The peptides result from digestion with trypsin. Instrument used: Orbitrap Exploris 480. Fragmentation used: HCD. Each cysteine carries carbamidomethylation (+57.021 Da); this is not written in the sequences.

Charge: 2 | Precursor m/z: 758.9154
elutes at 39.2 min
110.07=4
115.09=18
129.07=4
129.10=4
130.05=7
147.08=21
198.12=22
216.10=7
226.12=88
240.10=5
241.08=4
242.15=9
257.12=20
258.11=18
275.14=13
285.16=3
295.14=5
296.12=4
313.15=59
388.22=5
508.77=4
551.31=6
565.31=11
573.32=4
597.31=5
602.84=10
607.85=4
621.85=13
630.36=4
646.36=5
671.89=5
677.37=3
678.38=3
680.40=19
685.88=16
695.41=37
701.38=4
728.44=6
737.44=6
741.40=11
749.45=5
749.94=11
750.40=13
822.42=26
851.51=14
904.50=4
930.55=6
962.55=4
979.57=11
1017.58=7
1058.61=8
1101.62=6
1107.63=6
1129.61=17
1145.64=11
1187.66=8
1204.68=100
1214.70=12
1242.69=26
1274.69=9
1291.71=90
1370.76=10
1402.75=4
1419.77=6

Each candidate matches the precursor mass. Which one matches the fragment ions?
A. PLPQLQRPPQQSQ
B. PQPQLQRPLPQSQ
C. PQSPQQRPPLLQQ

C - PQSPQQRPPLLQQ.

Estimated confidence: firm
Assigned peaks:
129.07	y1-H2O
130.05	y1-NH3
147.08	y1
198.12	a2
216.10	internal QS
226.12	b2
242.15	internal LQ
257.12	y2-H2O
258.11	y2-NH3
275.14	y2
285.16	a3
295.14	b3-H2O
296.12	b3-NH3
313.15	b3
388.22	y3
508.77	b9++
565.31	b10++
602.84	y10++
621.85	b11++
646.36	y11++
677.37	b12-NH3++
678.38	y6-NH3
685.88	b12++
695.41	y6
701.38	y12-H2O++
750.40	precursor-NH3++
822.42	b7
851.51	y7
979.57	y8
1101.62	a10
1107.63	y9
1129.61	b10
1187.66	y10-NH3
1204.68	y10
1214.70	a11
1242.69	b11
1274.69	y11-NH3
1291.71	y11
1370.76	b12
1402.75	y12-NH3
1419.77	y12